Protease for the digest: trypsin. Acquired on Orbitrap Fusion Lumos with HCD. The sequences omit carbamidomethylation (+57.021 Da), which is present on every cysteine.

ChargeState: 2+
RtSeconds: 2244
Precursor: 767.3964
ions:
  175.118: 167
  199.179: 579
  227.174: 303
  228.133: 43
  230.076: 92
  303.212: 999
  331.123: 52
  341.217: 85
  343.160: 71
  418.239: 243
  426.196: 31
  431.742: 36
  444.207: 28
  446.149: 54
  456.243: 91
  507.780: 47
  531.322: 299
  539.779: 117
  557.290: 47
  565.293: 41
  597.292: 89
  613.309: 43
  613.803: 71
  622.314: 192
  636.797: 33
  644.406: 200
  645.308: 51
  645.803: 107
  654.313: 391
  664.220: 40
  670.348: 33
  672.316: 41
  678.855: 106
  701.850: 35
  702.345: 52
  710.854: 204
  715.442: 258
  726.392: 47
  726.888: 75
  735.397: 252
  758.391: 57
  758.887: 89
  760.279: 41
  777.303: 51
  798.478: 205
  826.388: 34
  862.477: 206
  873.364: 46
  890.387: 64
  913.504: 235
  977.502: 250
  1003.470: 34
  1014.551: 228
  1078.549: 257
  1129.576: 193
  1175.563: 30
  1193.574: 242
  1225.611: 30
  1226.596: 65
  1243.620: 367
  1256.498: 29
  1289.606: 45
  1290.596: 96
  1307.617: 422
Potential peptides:
1) LLNDTDM[Oxidation]AIIDKR 99%
Modifications: oxidation on M7
Monoisotopic mass: 1532.7868 Da
Mass error: -5.6 ppm
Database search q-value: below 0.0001
Order not fixed by the main ion series: none
Ion assignments:
m/z 303.212: y2
m/z 199.179: a2
m/z 1307.617: y11
m/z 654.313: y11(2+)
m/z 1243.620: y11-CH4SO
m/z 227.174: b2
m/z 531.322: y4
m/z 715.442: y6
m/z 1078.549: y9
m/z 735.397: precursor-CH4SO(2+)
m/z 977.502: y8
m/z 418.239: y3
m/z 1193.574: y10
m/z 913.504: y8-CH4SO
m/z 1014.551: y9-CH4SO
m/z 862.477: y7
m/z 798.478: y7-CH4SO
m/z 710.854: y12(2+)
m/z 644.406: y5
m/z 1129.576: y10-CH4SO
m/z 622.314: y11-CH4SO(2+)
m/z 175.118: y1
m/z 539.779: y9(2+)
m/z 645.803: y11-NH3(2+)
m/z 678.855: y12-CH4SO(2+)
m/z 1290.596: y11-NH3
m/z 230.076: internal ND
m/z 456.243: b4
m/z 597.292: y10(2+)
m/z 758.887: precursor-NH3(2+)
m/z 341.217: b3
m/z 343.160: internal LND
m/z 890.387: b8
m/z 758.391: precursor-H2O(2+)
m/z 446.149: internal NDTD
m/z 331.123: internal NDT
m/z 702.345: y12-NH3(2+)
m/z 645.308: y11-H2O(2+)
m/z 507.780: y9-CH4SO(2+)
m/z 557.290: b5
m/z 873.364: b8-NH3
m/z 1289.606: y11-H2O
m/z 228.133: internal LN
m/z 565.293: y10-CH4SO(2+)
m/z 672.316: b6
m/z 431.742: y7(2+)
m/z 701.850: y12-H2O(2+)
m/z 826.388: b8-CH4SO
m/z 1003.470: b9
m/z 1175.563: y10-H2O
m/z 444.207: internal LNDT